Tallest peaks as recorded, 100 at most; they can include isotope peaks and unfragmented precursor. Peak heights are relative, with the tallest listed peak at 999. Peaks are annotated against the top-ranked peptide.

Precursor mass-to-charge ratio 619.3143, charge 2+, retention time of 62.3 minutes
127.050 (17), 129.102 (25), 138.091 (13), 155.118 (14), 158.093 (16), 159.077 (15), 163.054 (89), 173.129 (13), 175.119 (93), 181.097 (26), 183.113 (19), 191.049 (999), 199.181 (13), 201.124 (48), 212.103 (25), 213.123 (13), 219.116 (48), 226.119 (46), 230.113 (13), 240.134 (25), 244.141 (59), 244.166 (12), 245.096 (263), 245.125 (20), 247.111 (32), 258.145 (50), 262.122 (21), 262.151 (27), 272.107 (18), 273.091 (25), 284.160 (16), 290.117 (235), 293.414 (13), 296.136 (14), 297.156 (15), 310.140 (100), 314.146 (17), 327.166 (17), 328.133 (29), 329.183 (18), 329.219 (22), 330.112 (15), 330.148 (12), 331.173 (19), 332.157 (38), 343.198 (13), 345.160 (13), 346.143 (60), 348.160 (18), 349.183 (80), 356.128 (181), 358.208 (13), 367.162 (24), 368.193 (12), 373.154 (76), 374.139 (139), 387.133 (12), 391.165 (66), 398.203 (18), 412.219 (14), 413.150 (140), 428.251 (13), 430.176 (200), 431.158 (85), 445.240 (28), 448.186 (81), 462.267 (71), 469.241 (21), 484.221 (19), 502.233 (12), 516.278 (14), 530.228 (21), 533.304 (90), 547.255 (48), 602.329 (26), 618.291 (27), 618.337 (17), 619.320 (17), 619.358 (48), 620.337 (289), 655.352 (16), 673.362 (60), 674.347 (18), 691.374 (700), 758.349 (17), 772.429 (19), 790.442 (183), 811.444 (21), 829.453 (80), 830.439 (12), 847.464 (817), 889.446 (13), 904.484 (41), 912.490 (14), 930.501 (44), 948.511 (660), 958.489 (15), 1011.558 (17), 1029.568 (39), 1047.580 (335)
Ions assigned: 175.119 -> y1 +R, 262.151 -> y2 +S, 349.183 -> y3 +S, 462.267 -> y4 +L, 533.304 -> y5 +A, 691.374 -> y7 +AS, 790.442 -> y8 +V, 847.464 -> y9 +G, 948.511 -> y10 +T, 1047.580 -> y11 +V, 191.049 -> b1 +[Carbamyl]-M[Oxidation], 290.117 -> b2 +V, 391.165 -> b3 +T, 448.186 -> b4 +G, 547.255 -> b5 +V, 889.446 -> b9, 158.093 -> y1-NH3, 244.141 -> y2-H2O, 245.125 -> y2-NH3, 331.173 -> y3-H2O, 332.157 -> y3-NH3, 445.240 -> y4-NH3, 516.278 -> y5-NH3, 602.329 -> y6-H2O, 673.362 -> y7-H2O, 674.347 -> y7-NH3, 772.429 -> y8-H2O, 829.453 -> y9-H2O, 830.439 -> y9-NH3, 930.501 -> y10-H2O, 1029.568 -> y11-H2O, 226.119 -> b2-CH4SO, 272.107 -> b2-H2O, 327.166 -> b3-CH4SO, 373.154 -> b3-H2O, 430.176 -> b4-H2O, 758.349 -> b8-H2O, 163.054 -> a1, 262.122 -> a2, 159.077 -> internal TG, 173.129 -> internal VT-CO, 183.113 -> internal VT-H2O, 201.124 -> internal VT, 212.103 -> internal ASA-H2O, 230.113 -> internal ASA, 240.134 -> internal VTG-H2O, 258.145 -> internal VTG, 329.183 -> internal TGVA, 343.198 -> internal ASAL
Putative IDs:
* [Carbamyl]-M[Oxidation]VTGVASALSSR	almost certain, 99%
Modified residues: carbamylation on the N-terminus and oxidation on M1
Formula: C49H88N16O19S
Intensity explained: 73%
Source protein: Hemoglobin subunit gamma-2 (HBG2, P69892)
Neutral mass: 1236.614 Da
Order not shown by the fragments: A6-S7

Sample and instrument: Source species: Homo sapiens. Experimental condition: clinical group: histologically normal; time: fetal; material: liver; extract: basic reversed-phase peptide fractionation; method: basic reversed-phase fractionation, LTQ Orbitrap Elite; fraction: 04. The protein sample was treated with trypsin for digestion. Dissociation method: HCD.